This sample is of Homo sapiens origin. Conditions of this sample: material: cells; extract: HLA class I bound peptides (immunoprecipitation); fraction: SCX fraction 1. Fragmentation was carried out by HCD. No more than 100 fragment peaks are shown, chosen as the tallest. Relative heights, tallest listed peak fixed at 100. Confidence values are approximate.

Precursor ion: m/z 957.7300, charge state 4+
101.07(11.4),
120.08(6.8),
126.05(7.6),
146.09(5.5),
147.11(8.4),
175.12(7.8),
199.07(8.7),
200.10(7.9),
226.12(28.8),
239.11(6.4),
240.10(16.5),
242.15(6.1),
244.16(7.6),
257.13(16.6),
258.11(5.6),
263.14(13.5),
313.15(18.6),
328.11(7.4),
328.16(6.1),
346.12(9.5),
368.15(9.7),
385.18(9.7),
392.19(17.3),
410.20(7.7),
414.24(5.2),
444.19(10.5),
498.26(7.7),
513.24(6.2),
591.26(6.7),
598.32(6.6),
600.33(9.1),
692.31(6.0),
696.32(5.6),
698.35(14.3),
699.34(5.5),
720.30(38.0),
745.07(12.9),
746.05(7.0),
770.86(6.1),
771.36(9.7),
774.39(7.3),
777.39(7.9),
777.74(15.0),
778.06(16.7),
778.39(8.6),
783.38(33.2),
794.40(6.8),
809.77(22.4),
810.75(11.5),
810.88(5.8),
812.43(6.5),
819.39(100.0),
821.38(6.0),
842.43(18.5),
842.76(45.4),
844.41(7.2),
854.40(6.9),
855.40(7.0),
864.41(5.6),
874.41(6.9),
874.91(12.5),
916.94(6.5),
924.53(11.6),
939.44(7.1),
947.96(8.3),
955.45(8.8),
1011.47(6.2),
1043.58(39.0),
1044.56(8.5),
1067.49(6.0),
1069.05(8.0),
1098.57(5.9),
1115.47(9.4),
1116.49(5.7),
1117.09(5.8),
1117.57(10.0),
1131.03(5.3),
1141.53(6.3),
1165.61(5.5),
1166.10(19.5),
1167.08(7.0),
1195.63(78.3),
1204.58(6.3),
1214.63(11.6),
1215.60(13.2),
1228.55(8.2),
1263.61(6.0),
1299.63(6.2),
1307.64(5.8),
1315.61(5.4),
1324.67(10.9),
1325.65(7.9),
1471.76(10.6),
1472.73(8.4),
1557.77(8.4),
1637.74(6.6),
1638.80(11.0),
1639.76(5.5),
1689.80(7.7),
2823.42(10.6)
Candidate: AQQEQ[+0.9840]LLLQKQLQQQQQQPPSQLC[+57.0215]TAPASSHER
Probability correct: 15%
Close rivals: AQQEQLLLQKQLQ[+0.9840]QQQQQPPSQLC[+57.0215]TAPASSHER, 10%; AQQEQLLLQKQ[+0.9840]LQQQQQQPPSQLC[+57.0215]TAPASSHER, 10%; AQQEQLLLQKQLQQQ[+0.9840]QQQPPSQLC[+57.0215]TAPASSHER, 10%
Same sequence; the site is what is uncertain.
Precursor neutral mass: 3826.891 Da
Assigned peaks for the first candidate:
101.07	immonium Q
175.12	y1
200.10	b2
313.15	internal PSQ
328.16	b3
385.18	internal QQQ
392.19	y7 2+
410.20	y11 3+
498.26	internal QLQQ
513.24	internal QQQQ
699.34	b6
770.86	y14 2+
771.36	y14 2+ isotope
783.38	y7
794.40	b7-H2O
810.88	y15-NH3 2+
812.43	b7
819.39	y15 2+
854.40	y8
855.40	y8 isotope
874.41	y16-H2O 2+
874.91	y16-NH3 2+
955.45	y9
1011.47	y18 2+
1115.47	y10
1131.03	y20-NH3 2+
1228.55	y11
1315.61	y23-NH3 2+
1637.74	y15